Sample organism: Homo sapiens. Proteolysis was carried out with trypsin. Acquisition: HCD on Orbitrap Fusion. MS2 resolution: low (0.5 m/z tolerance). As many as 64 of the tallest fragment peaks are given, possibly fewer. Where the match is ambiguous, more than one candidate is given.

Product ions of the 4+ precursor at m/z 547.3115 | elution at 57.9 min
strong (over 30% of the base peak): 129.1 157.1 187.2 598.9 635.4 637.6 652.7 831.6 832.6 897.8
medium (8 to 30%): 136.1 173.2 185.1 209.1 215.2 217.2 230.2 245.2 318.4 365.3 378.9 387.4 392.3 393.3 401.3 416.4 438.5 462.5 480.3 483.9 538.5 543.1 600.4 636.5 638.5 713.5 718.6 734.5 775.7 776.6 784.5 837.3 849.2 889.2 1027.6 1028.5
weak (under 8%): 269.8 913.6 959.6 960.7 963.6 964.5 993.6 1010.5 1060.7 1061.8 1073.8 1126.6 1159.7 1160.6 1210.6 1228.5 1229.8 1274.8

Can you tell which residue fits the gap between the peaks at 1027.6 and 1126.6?
The spacing comes out at 99.0. That corresponds to valine (V), residue mass 99.1.

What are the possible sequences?
1) ALAHPFFQDVTKPVPHLRL: 99%

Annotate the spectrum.
ion	m/z
y3	401.3
y4	538.5
y4++	269.8
y5	635.4
y5++	318.4
y6	734.5
y7	831.6
y7++	416.4
y8	959.6
y8++	480.3
y9	1060.7
y10	1159.7
y10+++	387.4
y11	1274.8
y13++	775.7
y14++	849.2
y15++	897.8
y15+++	598.9
b2	185.1
b4	393.3
b7	784.5
b9	1027.6
b10	1126.6
b9-NH3	1010.5
a2	157.1
a4	365.3
y11++ or b6	637.6
prec-H2O++++	543.1
y5 iso1	636.5
y7 iso1	832.6
y8 iso1	960.7
b9 iso1	1028.5
y9 iso1	1061.8
y10 iso1	1160.6

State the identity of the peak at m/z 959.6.
The ion observed at m/z 959.6 is y8. It represents the last 8 residues (KPVPHLRL), charge 1+.

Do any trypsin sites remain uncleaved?
Missed cleavage count: 1; located after R18.